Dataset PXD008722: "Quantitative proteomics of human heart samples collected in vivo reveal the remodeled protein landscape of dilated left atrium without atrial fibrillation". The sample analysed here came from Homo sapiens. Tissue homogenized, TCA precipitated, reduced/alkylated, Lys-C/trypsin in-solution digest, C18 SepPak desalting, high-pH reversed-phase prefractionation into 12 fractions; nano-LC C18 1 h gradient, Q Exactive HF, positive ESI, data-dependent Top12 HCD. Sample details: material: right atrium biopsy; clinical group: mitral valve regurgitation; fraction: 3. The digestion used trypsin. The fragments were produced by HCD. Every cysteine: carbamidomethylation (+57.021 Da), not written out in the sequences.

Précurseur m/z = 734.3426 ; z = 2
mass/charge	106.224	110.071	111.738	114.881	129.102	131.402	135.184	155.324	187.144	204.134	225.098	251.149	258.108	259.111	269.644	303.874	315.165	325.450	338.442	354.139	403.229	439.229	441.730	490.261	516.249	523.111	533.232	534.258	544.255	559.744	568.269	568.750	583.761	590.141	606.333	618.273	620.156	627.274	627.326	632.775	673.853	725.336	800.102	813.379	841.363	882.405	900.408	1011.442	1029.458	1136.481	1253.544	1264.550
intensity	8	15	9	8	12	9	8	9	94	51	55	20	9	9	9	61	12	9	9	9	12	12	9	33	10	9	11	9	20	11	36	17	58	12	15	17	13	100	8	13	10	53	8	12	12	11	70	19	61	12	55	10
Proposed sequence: TISHESGEHSAQGK, 0.99
PTMs: none | Molecular formula: C59H94N20O24 | Matched intensity: 75% | Backbone bonds with an ion: 10 of 13 | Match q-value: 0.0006 | Observed mass: 1466.671 Da | Stretches of unproven order: T1-I2, G7-E8, G13-K14
Fragment matches: 110.071 [imm H]; 129.102 [y1-H2O]; 187.144 [a2]; 204.134 [y2]; 225.098 [int. SH]; 315.165 [y3-NH3]; 354.139 [int. SHE]; 403.229 [y4]; 439.229 [b4]; 490.261 [y5]; 533.232 [b10^2]; 559.744 [b11-H2O^2]; 568.269 [b5]; 568.750 [b11^2]; 583.761 [y11^2]; 618.273 [y12-H2O^2]; 627.274 [y12^2]; 627.326 [y6]; 632.775 [b12^2]; 725.336 [prec-H2O^2]; 813.379 [y8]; 841.363 [b8]; 882.405 [y9-H2O]; 900.408 [y9]; 1011.442 [y10-H2O]; 1029.458 [y10]; 1136.481 [b11]; 1253.544 [y12]; 1264.550 [b12]